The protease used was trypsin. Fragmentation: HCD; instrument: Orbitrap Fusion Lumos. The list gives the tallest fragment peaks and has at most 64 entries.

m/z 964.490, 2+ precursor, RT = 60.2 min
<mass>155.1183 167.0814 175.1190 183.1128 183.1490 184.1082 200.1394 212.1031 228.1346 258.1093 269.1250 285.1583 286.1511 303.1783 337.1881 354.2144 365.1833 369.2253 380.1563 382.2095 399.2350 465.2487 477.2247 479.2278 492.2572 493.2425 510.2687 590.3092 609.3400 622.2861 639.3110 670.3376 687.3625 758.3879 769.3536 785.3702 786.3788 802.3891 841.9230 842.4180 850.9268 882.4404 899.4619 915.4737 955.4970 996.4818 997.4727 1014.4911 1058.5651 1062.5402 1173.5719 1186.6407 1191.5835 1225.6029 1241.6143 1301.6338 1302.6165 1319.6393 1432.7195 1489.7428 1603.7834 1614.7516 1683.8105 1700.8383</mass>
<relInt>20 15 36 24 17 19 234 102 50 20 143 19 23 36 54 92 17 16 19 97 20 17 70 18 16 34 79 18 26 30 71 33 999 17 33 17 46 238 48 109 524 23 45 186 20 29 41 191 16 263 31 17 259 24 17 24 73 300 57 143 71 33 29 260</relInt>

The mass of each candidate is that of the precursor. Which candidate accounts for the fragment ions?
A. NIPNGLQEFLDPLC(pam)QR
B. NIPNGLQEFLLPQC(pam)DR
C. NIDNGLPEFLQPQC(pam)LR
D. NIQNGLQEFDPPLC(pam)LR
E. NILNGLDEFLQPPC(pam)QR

NIPNGLQEFLDPLC(pam)QR, labeled A.

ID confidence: probable
Fragment assignments:
ion	m/z
y1	175.1190
int PN-CO	184.1082
a2	200.1394
int PN	212.1031
b2	228.1346
int QE	258.1093
int PNG	269.1250
int NGL	285.1583
y2-NH3	286.1511
y2	303.1783
int IPNG	382.2095
y3	477.2247
b5-NH3	479.2278
int PNGLQ	510.2687
y4	590.3092
b6	609.3400
int PNGLQE	639.3110
y5-NH3	670.3376
y5	687.3625
y6	802.3891
y14-H2O++	841.9230
y14-NH3++	842.4180
y14++	850.9268
y7	915.4737
b9-NH3	996.4818
y8	1062.5402
y9-H2O	1173.5719
y9	1191.5835
b11	1241.6143
y10-H2O	1301.6338
y10-NH3	1302.6165
y10	1319.6393
y11	1432.7195
y12	1489.7428
y13	1603.7834
y14-NH3	1683.8105
y14	1700.8383